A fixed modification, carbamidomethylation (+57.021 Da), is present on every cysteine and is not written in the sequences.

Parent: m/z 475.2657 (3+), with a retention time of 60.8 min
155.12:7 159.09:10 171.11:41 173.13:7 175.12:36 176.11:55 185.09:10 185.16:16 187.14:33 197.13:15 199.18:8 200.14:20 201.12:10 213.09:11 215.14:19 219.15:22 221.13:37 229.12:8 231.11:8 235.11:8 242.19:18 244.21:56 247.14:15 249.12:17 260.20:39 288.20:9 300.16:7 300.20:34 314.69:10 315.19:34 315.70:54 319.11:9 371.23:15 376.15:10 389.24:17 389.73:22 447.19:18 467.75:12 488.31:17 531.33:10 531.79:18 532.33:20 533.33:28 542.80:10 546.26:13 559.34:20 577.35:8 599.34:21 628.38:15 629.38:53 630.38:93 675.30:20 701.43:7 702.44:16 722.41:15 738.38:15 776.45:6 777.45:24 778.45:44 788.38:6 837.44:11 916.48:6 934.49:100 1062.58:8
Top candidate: FTLKPDYAVELK (prob. 99%)
PTMs: none
Matched intensity: 31%
Bonds covered: 9 of 11
Protein match: Tyrosine kinase, putative (EHI_138750, C4M4I1)
Residues: 742-753
Species: Entamoeba histolytica
Precursor neutral mass: 1422.775 Da
Order not shown by the fragments: F1-T2, L11-K12
Ions assigned: [(221.13, "a2"), (231.11, "b2-H2O"), (242.19, "y2-H2O"), (249.12, "b2"), (260.20, "y2"), (300.16, "int AVE"), (371.23, "y3-H2O"), (376.15, "int PDY"), (389.24, "y3"), (447.19, "int PDYA"), (467.75, "y8(2+)"), (488.31, "y4"), (531.79, "y9(2+)"), (546.26, "int PDYAV"), (559.34, "y5"), (675.30, "int PDYAVE"), (722.41, "y6"), (837.44, "y7"), (916.48, "y8-H2O"), (934.49, "y8"), (1062.58, "y9")]

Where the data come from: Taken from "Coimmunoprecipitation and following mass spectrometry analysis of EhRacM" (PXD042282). Sample source (organism): Entamoeba histolytica HM-1:IMSS. Proteins were digested with trypsin. Run on Orbitrap Fusion Lumos.